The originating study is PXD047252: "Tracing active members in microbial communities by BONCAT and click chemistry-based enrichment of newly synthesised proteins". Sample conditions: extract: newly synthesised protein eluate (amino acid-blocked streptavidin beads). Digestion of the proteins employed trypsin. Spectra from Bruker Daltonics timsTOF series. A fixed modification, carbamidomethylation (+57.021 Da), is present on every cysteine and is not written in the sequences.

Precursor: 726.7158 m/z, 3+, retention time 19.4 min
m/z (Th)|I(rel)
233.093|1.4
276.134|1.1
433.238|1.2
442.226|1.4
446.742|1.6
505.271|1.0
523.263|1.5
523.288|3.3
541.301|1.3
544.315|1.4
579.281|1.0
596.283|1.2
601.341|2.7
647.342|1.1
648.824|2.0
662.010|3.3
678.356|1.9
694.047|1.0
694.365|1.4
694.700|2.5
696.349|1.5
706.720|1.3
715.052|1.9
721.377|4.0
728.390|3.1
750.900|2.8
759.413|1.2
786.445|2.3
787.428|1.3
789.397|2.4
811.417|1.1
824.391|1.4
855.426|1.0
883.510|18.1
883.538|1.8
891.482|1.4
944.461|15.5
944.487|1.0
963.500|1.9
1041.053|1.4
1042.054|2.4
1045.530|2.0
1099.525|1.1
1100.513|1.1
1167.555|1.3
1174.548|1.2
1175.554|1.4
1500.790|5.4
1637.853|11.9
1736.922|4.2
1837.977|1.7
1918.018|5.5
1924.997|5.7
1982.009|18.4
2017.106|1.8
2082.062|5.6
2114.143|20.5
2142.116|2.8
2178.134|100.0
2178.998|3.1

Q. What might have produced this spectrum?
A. PVGSTVHNVEM(+15.99)KPGKGGQLAR
Confidence: 99%

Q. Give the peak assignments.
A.
m/z 544.315: y5
m/z 601.341: y6
m/z 786.445: y8
m/z 883.510: y9
m/z 1500.790: y14
m/z 750.900: y14 2+
m/z 1637.853: y15
m/z 1736.922: y16
m/z 1837.977: y17
m/z 1924.997: y18
m/z 1982.009: y19
m/z 1041.053: y20 2+
m/z 694.365: y20 3+
m/z 442.226: b5
m/z 541.301: b6
m/z 678.356: b7
m/z 891.482: b9
m/z 1167.555: b11
m/z 789.397: b15 2+
m/z 1918.018: y19-CH4SO
m/z 523.288: b6-H2O
m/z 2178.134: p
m/z 694.700: y20 3+ isotope